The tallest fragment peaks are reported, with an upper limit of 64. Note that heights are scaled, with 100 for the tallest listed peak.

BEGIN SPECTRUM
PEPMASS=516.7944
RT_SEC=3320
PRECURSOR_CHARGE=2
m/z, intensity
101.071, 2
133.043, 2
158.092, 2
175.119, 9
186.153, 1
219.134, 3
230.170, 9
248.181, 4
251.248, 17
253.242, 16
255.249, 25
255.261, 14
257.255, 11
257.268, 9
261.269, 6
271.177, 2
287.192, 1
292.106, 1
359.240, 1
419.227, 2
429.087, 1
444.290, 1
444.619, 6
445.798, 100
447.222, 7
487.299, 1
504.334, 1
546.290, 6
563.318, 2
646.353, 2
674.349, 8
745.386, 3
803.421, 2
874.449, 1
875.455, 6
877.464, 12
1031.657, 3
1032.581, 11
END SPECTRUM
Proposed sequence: [TMT6plex]-GC[Carbamidomethyl]VQALR
Confidence: fairly high
Next best: none close
Molecular formula: C40[13C]4H78N13[15N]O12S; Monoisotopic mass: 1031.5749 Da; Cleavages seen: 6 of 6; Protein: adenosylhomocysteinase (A0A3Q2DK66); Location: 228-234; Stretches of unproven order: none
Assignments:
175.119: y1
359.240: y3
487.299: y4
287.192: b1
447.222: b2
546.290: b3
674.349: b4
745.386: b5
158.092: y1-NH3
271.177: y2-NH3
419.227: a2
646.353: a4
1032.581: precursor
101.071: immonium Q
133.043: immonium C(cam)
230.170: whole tag

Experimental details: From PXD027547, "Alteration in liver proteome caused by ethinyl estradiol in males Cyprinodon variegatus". Organism(s): Cyprinodon variegatus. Cleaved with trypsin. Spectra from LTQ Orbitrap Elite.